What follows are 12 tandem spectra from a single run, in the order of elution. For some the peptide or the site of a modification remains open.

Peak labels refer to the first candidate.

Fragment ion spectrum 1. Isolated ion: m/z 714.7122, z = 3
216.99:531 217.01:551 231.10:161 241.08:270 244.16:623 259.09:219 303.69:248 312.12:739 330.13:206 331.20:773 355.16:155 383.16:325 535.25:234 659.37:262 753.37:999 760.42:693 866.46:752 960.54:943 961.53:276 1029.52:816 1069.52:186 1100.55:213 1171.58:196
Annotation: {"244.16": "y2", "331.20": "y3", "535.25": "b10++", "659.37": "y6", "760.42": "y7", "960.54": "y9", "1069.52": "b10"}
Proposed peptides:
1) KLDFAHANDGISLTTQVSPK | high, 90%
PTMs: none
Protein match: Formate acetyltransferase (pfl, Q59934)
Residues: 664-683
Species: Streptococcus mutans
Observed mass: 2141.115 Da
Probably mixed in: EEAAYLSYENIK [z=2] - b2 259.09, b3 330.13, y6 753.37, y7 866.46, y8 1029.52, y9 1100.55

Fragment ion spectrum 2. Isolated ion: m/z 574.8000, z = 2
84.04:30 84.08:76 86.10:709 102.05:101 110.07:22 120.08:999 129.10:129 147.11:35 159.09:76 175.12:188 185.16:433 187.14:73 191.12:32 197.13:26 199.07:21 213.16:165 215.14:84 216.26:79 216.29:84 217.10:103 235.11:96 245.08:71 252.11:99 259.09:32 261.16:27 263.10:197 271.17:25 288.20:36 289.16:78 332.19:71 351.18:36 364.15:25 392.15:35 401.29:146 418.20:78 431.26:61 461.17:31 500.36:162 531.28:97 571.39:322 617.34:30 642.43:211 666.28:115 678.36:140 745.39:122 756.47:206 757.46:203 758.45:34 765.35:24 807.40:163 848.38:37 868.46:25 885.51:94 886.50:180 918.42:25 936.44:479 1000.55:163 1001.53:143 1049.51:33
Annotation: {"84.04": "Imm-E-H2O", "86.10": "Imm-L/I", "102.05": "Imm-E", "120.08": "Imm-F", "175.12": "y1", "185.16": "a2", "213.16": "b2", "259.09": "EE internal", "289.16": "y2", "418.20": "y3", "531.28": "y4", "678.36": "y5", "807.40": "y6", "918.42": "y7-H2O", "936.44": "y7", "1049.51": "y8"}
Proposed peptides:
1) VIEEFLENR | very high, 99%
PTMs: none
Protein match: Acetylglutamate kinase (argB, Q8DV44)
Residues: 130-138
Species: Streptococcus mutans
Observed mass: 1147.585 Da
Probably mixed in: NHVGEEVTIGAWVANK [z=3] - y1 147.11, b2 252.11, y2 261.16, y3 332.19, b3 351.18, y4 431.26, y5 617.34, b6 666.28, y7 745.39, b7 765.35

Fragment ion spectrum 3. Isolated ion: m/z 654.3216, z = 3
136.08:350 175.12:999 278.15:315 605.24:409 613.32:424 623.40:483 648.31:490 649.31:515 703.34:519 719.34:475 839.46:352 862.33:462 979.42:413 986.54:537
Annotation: {"175.12": "y1", "605.24": "b5", "623.40": "y5", "648.31": "precursor-H2O+++", "839.46": "y7", "862.33": "b7", "986.54": "y8"}
Proposed peptides:
1) M(+15.99)RDDAQEIFTDVHIVR | high, 90%
PTMs: oxidation on M1
Protein match: Ribonuclease Z (rnz, Q8DT90)
Residues: 287-302
Species: Streptococcus mutans
Observed mass: 1959.943 Da

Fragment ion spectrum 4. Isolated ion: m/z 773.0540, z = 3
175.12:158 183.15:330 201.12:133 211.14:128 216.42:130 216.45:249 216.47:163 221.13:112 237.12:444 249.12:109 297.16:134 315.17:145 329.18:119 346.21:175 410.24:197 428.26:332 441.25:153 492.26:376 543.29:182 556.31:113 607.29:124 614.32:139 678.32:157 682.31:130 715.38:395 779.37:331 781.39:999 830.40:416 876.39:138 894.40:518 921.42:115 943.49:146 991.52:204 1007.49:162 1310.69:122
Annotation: {"175.12": "y1", "183.15": "PL-CO internal", "211.14": "PL internal", "221.13": "FT-CO internal", "249.12": "FT internal", "428.26": "y4-CH4SO", "492.26": "y4", "543.29": "y5-CH4SO", "607.29": "y5", "614.32": "y6-CH4SO", "678.32": "y6", "682.31": "b7", "779.37": "y7", "781.39": "b8", "830.40": "y8-CH4SO", "876.39": "y8-H2O", "894.40": "y8", "991.52": "b10", "1007.49": "y9", "1310.69": "b13"}
Proposed peptides:
1) SSAIEHGVPLFTALDTADAM(+15.99)VR | high, 90%
PTMs: oxidation on M20
Protein match: Carbamoyl phosphate synthase large chain (carB, Q8DUP3)
Residues: 1026-1047
Species: Streptococcus mutans
Observed mass: 2316.140 Da

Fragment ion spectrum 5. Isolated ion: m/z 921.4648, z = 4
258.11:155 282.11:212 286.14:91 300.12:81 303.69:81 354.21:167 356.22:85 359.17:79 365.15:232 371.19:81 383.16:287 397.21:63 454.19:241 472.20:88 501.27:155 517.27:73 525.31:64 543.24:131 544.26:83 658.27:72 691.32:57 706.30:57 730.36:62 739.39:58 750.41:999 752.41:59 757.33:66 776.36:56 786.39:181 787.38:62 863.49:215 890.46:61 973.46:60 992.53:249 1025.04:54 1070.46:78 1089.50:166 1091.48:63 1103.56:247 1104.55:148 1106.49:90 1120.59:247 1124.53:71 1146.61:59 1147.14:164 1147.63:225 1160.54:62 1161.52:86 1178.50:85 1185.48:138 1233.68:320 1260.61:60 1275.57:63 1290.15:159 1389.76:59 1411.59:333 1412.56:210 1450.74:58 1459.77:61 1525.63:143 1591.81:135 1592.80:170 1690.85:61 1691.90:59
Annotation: {"258.11": "QE internal", "282.11": "b3-H2O", "286.14": "PST internal", "300.12": "b3", "354.21": "PQK internal", "371.19": "IQE internal", "383.16": "b4-H2O", "397.21": "y3", "454.19": "b5-H2O", "472.20": "b5", "517.27": "PQKY internal", "525.31": "y4", "543.24": "b6", "658.27": "b7", "750.41": "y6", "757.33": "b8", "863.49": "y7", "992.53": "y8", "1103.56": "y9-NH3", "1120.59": "y9", "1233.68": "y10", "1389.76": "y12", "1459.77": "y13-NH3", "1591.81": "y14", "1592.80": "y14 M+1"}
Proposed peptides:
1) DPSTAADVFSLPHDQLGQLVDSGVIQEIPQKYSK | high, 90%
PTMs: none
Protein match: Maltose/maltodextrin ABC transporter, sugar-binding protein MalX (malX, Q8DT28)
Residues: 83-116
Species: Streptococcus mutans
Observed mass: 3681.830 Da
Probably mixed in: NMITGAAQM(+15.99)DGAILVVASTDGPMPQTR [z=3] - b3 359.17, y4 501.27, y7 786.39, b8 787.38, y10 1089.50

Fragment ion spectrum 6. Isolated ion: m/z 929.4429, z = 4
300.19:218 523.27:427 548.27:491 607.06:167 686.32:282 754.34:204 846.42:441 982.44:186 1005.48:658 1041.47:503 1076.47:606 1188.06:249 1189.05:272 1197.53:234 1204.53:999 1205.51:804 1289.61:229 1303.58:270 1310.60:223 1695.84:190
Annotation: {"300.19": "b3", "548.27": "y5", "1188.06": "y21++", "1204.53": "y11", "1303.58": "y12"}
Proposed peptides:
1) SVLEWLSC(+57.02)EVHPFENKPVM(+15.99)IVGASYYDQGTSR | low, 60%
Observed mass: 3713.742 Da

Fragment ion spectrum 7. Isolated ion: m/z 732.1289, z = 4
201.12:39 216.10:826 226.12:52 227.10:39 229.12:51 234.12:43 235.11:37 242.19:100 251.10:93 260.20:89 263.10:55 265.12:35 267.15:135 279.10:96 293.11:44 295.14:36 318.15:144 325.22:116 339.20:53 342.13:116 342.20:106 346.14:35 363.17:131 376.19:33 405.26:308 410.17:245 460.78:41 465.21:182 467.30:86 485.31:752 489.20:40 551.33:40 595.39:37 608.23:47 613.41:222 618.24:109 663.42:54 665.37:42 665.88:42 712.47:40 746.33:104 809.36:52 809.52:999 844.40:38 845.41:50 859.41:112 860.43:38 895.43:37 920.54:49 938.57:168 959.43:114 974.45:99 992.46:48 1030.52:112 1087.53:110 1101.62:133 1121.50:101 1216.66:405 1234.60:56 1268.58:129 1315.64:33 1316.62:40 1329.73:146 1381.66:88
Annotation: {"201.12": "DI-CO internal", "216.10": "b2", "226.12": "PQ internal", "227.10": "PE internal", "229.12": "DI internal", "235.11": "FD-CO internal", "242.19": "y2-H2O", "251.10": "DY-CO internal", "260.20": "y2", "263.10": "FD internal", "265.12": "YE-CO internal", "267.15": "FF-CO internal", "279.10": "DY internal", "293.11": "YE internal", "295.14": "FF internal", "325.22": "PVK internal", "339.20": "PQL internal", "342.13": "PED internal", "342.20": "LLD internal", "346.14": "b3-NH3", "363.17": "b3", "376.19": "FDI internal", "405.26": "y7++", "410.17": "FFD internal", "460.78": "y8-H2O++", "467.30": "y4-H2O", "485.31": "y4", "489.20": "PEDF internal", "608.23": "b5-NH3", "613.41": "y5", "618.24": "PEDFE internal", "663.42": "PVKPQL internal", "665.37": "y11++", "665.88": "y11++ M+1", "712.47": "y6", "809.52": "y7", "938.57": "y8", "1101.62": "y9", "1216.66": "y10", "1329.73": "y11"}
Proposed peptides:
1) TNFFDIKPEDFELLDYEPVKPQLK | very high, 99%
PTMs: none
Protein match: Thymidylate synthase (thyA, Q8DUI4)
Residues: 251-274
Species: Streptococcus mutans
Observed mass: 2924.486 Da

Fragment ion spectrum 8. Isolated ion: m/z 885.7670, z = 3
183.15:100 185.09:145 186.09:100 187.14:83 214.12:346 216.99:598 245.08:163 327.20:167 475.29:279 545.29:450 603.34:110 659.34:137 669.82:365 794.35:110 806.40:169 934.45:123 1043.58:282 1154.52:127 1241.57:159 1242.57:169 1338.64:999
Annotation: {"185.09": "PS internal", "245.08": "b2", "545.29": "y5", "659.34": "y6", "669.82": "y12++", "806.40": "y7", "934.45": "y8", "1241.57": "y11", "1242.57": "y11 M+1", "1338.64": "y12"}
Proposed peptides:
1) DETTSFVLVDPLPSGYQFNPEATK | high, 90%
PTMs: none
Observed mass: 2654.279 Da

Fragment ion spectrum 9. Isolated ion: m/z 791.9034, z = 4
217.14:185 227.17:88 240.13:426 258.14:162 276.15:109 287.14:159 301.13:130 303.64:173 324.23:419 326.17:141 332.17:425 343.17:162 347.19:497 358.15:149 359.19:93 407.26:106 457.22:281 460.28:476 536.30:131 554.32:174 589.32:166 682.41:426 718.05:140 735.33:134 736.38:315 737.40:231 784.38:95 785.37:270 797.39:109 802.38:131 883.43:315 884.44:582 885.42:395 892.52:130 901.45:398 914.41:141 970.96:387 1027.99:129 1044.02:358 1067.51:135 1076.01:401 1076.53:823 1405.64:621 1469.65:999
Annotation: {"227.17": "IL internal", "258.14": "y2-H2O", "276.15": "y2", "301.13": "NW internal", "324.23": "IPI internal", "332.17": "b3", "343.17": "WGV internal", "347.19": "y3", "358.15": "NWG internal", "457.22": "NWGV internal", "460.28": "y4", "554.32": "PILTE internal", "589.32": "y5", "682.41": "PILTEK internal", "735.33": "y13++", "736.38": "y6", "784.38": "b7-H2O", "785.37": "b7-NH3", "802.38": "b7", "883.43": "y7", "884.44": "b8-NH3", "901.45": "b8", "914.41": "y16++", "970.96": "y17++", "1044.02": "y19-CH4SO++", "1067.51": "y19-NH3++", "1076.01": "y19++", "1405.64": "y13-CH4SO", "1469.65": "y13"}
Proposed peptides:
1) SLMINWGVIPILTEKPASTDDM(+15.99)FEIAEK | high, 90%
PTMs: oxidation on M22
Protein match: Pyruvate kinase (pyk, A0AAX1K3G1)
Residues: 437-464
Species: Streptococcus mutans
Observed mass: 3163.584 Da

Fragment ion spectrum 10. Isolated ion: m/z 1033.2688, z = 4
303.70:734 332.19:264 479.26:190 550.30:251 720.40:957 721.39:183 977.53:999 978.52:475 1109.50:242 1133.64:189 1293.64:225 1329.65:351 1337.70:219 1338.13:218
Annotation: {"332.19": "y3", "479.26": "y4", "550.30": "y5", "720.40": "y7", "977.53": "y10", "1133.64": "y12", "1293.64": "y13", "1337.70": "b24++"}
Proposed peptides:
1) QTQVLYHQALQALDVTAEDHLIDAYC(+57.02)GVGSIGLAFANK | low, 60%
Observed mass: 4129.046 Da

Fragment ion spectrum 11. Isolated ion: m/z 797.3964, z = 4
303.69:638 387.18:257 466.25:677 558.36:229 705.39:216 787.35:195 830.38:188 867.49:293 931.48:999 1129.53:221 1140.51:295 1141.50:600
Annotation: {"387.18": "b4", "466.25": "y8++", "558.36": "y5", "705.39": "y6", "867.49": "y8-CH4SO", "931.48": "y8"}
Proposed peptides:
1) AVDTLGEEAAAVFDAHLM(+15.99)VLADPEM(+15.99)IGQIK | low, 60%
Observed mass: 3185.556 Da

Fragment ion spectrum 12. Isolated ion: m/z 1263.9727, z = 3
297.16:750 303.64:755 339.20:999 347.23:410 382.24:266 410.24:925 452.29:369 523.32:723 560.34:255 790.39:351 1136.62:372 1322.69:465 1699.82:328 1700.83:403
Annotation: {"297.16": "b3", "339.20": "PQI internal", "347.23": "y3", "382.24": "a4", "410.24": "b4", "452.29": "PQIL internal", "523.32": "b5", "560.34": "y5", "1136.62": "y10", "1322.69": "y12"}
Proposed peptides:
1) APQILYAGNSISSNYLADLVDYVADKDFSVNVISK | low, 60%
Observed mass: 3788.896 Da

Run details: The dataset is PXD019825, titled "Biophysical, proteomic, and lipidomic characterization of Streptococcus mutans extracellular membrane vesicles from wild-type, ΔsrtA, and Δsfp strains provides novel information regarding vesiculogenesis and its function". In terms of species, the sample is from Streptococcus mutans serotype C. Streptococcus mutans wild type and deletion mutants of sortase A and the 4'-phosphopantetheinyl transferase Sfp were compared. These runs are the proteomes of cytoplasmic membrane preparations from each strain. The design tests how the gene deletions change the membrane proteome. Conditions of this sample: material: cytoplasmic membrane; medium: Terleckyj defined medium; genotype: sfp deletion. The enzyme used for digestion was trypsin. Spectrometer: Q Exactive HF.